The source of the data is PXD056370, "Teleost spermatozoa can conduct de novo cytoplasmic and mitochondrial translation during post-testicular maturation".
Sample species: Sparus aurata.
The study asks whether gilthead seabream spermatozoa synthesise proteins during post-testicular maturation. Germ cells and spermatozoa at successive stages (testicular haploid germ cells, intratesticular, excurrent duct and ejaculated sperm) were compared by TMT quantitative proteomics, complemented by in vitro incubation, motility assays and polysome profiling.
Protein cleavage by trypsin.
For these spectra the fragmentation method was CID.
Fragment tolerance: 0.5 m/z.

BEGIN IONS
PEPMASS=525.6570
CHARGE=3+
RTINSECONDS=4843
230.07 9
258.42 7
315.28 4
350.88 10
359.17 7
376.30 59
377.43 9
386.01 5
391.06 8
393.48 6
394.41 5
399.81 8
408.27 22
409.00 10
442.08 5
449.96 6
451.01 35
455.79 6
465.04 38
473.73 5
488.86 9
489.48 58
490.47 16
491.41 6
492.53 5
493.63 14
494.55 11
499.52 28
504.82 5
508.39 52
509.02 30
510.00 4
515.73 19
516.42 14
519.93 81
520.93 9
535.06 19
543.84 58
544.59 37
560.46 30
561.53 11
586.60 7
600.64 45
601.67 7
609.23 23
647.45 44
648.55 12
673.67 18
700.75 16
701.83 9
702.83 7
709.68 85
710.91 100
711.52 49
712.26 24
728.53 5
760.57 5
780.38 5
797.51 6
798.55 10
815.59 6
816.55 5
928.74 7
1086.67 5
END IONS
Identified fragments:
mz,ion
376.30,y1 +K[TMT6plex]
489.48,y2 +L
560.46,y3 +A
647.45,y4 +S
760.57,y5 +L
609.23,y10^2+
359.17,b1 +[TMT6plex]-E
258.42,b2^2+ +R
728.53,b5 +GGV
815.59,b6 +S
408.27,b6^2+
465.04,b7^2+ +L
508.39,b8^2+ +S
1086.67,b9 +A
543.84,b9^2+
600.64,b10^2+ +L
797.51,b6-H2O
455.79,b7-H2O^2+
499.52,b8-H2O^2+
535.06,b9-H2O^2+
519.93,parent-H2O^3+
377.43,y1 isotope
490.47,y2 isotope
561.53,y3 isotope
648.55,y4 isotope
Peptide matches: {"[TMT6plex]-ERGGVSLSALK[TMT6plex]": "high"}
Chemical formula: C63[13C]8H125N17[15N]2O20
Calculated mass: 1573.9557 Da
Error: -4.2 ppm
Matched intensity: 51%
Bonds covered: 8 of 10
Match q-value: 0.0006
Observed mass: 1573.949 Da